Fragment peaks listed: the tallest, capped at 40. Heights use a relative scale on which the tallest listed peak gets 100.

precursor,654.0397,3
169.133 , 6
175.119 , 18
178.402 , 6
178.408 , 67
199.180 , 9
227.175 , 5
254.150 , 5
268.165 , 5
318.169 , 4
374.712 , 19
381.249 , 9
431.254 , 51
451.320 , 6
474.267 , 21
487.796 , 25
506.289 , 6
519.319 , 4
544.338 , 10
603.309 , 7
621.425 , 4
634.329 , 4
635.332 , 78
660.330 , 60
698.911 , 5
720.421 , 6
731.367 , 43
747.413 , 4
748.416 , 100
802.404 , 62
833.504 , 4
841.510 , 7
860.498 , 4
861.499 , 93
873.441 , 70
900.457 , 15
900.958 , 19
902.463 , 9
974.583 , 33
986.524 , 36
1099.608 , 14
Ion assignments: {"y1 +R": 175.119, "y4 +GLE": 474.267, "y5 +E": 603.309, "y6 +G": 660.330, "y7 +A": 731.367, "y8 +A": 802.404, "y9 +A": 873.441, "y10 +L": 986.524, "y11 +L": 1099.608, "b2 +[TMTpro]-SN": 506.289, "b3 +E": 635.332, "b4 +L": 748.416, "b5 +L": 861.499, "b6 +L": 974.583, "a4": 720.421, "a5": 833.504, "internal-LL-CO": 199.180, "internal-LL": 227.175}
Match: [TMTpro]-SNELLLLAAAGEGLER, 0.99
Modifications: a TMTpro tag on the N-terminus
Molecular formula: C79[13C]7H147N21[15N]2O28
Monoisotopic mass: 1959.0961 Da
Matched intensity: 70%
Bond coverage: 12 of 15
Source protein: Mitochondrial protein C2orf69 (C2orf69, Q8N8R5)
Residues: 68-83
Organism: Homo sapiens

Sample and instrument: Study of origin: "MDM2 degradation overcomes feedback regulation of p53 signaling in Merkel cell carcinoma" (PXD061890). The material is from Homo sapiens. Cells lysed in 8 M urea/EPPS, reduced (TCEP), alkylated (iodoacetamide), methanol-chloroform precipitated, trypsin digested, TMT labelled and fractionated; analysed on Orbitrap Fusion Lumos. The peptides result from digestion with trypsin. Tandem mass spectra were obtained on Orbitrap Fusion Lumos by means of HCD fragmentation.